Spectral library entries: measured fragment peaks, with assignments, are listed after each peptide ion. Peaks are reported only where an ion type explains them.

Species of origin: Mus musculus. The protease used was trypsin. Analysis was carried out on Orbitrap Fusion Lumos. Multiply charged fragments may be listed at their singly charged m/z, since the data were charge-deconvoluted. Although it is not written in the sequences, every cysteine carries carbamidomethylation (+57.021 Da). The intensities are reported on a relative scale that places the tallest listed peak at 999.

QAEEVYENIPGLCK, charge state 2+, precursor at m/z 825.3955
147.113(51) <y1+>
155.081(54) <internal PG>
172.107(46) <a2+>
182.092(39) <b2-H2O+>
183.076(45) <b2-NH3+>
200.103(83) <b2+>
241.082(71) <internal EE-H2O>
259.092(78) <internal EE>
307.144(109) <y2+>
311.134(37) <b3-H2O+>
312.120(91) <b3-NH3+>
329.145(54) <b3+>
407.155(38) <internal YEN>
428.195(79) <internal PGLC>
440.179(98) <b4-H2O+>
441.161(176) <b4-NH3+>
458.190(101) <b4+>
477.249(31) <y4+>
539.248(49) <b5-H2O+>
540.232(79) <b5-NH3+>
574.302(999) <y5+>
687.387(100) <y6+>
801.429(150) <y7+>
930.475(186) <y8+>
945.392(32) <b8-H2O+>
1058.475(160) <b9-H2O+>
1076.481(42) <b9+>
1093.533(491) <y9+>
1192.605(138) <y10+>
1321.650(46) <y11+>
1450.679(94) <y12+>
Chance of being right: 99%

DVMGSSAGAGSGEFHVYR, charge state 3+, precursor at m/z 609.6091
175.118(157) <y1+>
187.107(643) <a2+>
215.102(373) <b2+>
338.181(108) <y2+>
437.248(117) <y3+>
526.250(200) <y9++>
712.824(113) <y14++>
721.372(95) <y5+>
732.835(106) <y15-NH3++>
806.848(137) <y16++>
907.446(262) <y7+>
1051.492(683) <y9+>
1179.554(999) <y11+>
1250.596(309) <y12+>
1337.615(207) <y13+>
1481.677(422) <y15+>
Chance of being right: 99%

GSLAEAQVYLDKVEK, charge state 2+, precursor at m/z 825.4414
136.076(65) <imm Y>
147.113(165) <y1+>
240.134(491) <b3-H2O+>
258.145(394) <b3+>
272.125(103) <internal AEA>
299.172(189) <internal AQV>
329.182(219) <b4+>
430.226(146) <a5+>
440.214(128) <b5-H2O+>
458.226(138) <b5+>
503.320(335) <y4+>
529.262(161) <b6+>
618.345(365) <y5+>
640.298(87) <b7-NH3+>
661.350(119) <y11++>
731.433(209) <y6+>
753.408(119) <y13++>
756.390(140) <b8+>
816.917(140) <precursor-NH3++>
894.490(944) <y7+>
993.563(701) <y8+>
1103.599(95) <y9-H2O+>
1104.583(578) <y9-NH3+>
1121.618(653) <y9+>
1192.655(999) <y10+>
1321.698(668) <y11+>
1392.744(472) <y12+>
Chance of being right: 99%

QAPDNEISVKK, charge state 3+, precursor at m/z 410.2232
129.102(679) <y1-H2O+>
130.086(112) <y1-NH3+>
147.112(235) <y1+>
172.108(158) <a2+>
182.092(182) <b2-H2O+>
183.076(139) <b2-NH3+>
185.092(81) <internal PD-CO>
200.102(111) <b2+>
213.086(150) <internal PD>
226.082(54) <internal NE-H2O>
228.170(67) <internal VK>
230.077(33) <internal DN>
231.157(40) <y4++>
244.092(77) <internal NE>
257.196(71) <y2-H2O+>
275.207(354) <y2+>
327.129(278) <internal PDN>
343.214(33) <y6-H2O++>
359.119(43) <internal DNE>
374.275(91) <y3+>
394.171(169) <b4-H2O+>
456.172(533) <internal PDNE>
461.308(999) <y4+>
506.769(80) <y9-NH3++>
508.214(285) <b5-H2O+>
569.255(34) <internal PDNEI>
574.391(382) <y5+>
637.253(556) <b6-H2O+>
655.264(44) <b6+>
703.433(61) <y6+>
817.477(106) <y7+>
915.483(50) <y8-NH3+>
932.505(380) <y8+>
1029.557(693) <y9+>
Chance of being right: 99%